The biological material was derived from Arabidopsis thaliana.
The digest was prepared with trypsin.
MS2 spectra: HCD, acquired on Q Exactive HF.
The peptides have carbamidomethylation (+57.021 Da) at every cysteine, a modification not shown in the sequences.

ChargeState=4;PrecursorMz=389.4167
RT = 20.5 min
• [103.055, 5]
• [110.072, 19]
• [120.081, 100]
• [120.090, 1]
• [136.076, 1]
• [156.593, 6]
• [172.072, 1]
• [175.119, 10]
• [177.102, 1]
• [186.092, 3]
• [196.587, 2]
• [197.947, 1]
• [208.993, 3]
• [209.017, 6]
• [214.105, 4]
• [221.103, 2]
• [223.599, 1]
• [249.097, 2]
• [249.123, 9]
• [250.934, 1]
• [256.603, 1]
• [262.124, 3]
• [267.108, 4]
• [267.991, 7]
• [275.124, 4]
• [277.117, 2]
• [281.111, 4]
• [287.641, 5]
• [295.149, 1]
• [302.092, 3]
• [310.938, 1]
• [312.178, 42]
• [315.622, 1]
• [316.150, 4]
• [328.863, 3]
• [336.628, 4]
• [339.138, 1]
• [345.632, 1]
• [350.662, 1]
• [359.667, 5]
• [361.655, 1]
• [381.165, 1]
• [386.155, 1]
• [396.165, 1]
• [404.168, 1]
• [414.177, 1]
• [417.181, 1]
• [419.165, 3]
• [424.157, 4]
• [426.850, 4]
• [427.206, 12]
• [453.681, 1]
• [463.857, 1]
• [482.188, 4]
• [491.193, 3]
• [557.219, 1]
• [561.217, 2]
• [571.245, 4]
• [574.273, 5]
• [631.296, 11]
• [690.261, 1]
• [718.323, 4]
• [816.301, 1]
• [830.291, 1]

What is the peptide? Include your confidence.
FEHHGNDSGFDHR
Confidence: 0.99

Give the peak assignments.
{"imm. H": 110.072, "imm. F": 120.081, "y2^2": 156.593, "int GN": 172.072, "y1": 175.119, "y3^2": 214.105, "int EH-18": 249.097, "a2": 249.123, "int EH": 267.108, "int HH": 275.124, "b2": 277.117, "y4^2": 287.641, "y2-17": 295.149, "y2": 312.178, "y5^2": 316.150, "y6-18^2": 350.662, "y6^2": 359.667, "b6^2": 361.655, "y10^3": 381.165, "int EHH-18": 386.155, "b3-18": 396.165, "int EHH": 404.168, "b3": 414.177, "y7^2": 417.181, "b7^2": 419.165, "int HGND": 424.157, "y11^3": 426.850, "y3": 427.206, "b8-18^2": 453.681, "b9-18^2": 482.188, "b9^2": 491.193, "y10^2": 571.245, "y4": 574.273, "y5": 631.296, "y6": 718.323}

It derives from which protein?
E3 ubiquitin-protein ligase APD2 (APD2, Q6DBH0), residues 26 to 38 (not unique: other genes encoding it, 1).

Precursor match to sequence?
The computed m/z is 389.4172; the error is therefore -1.2 ppm.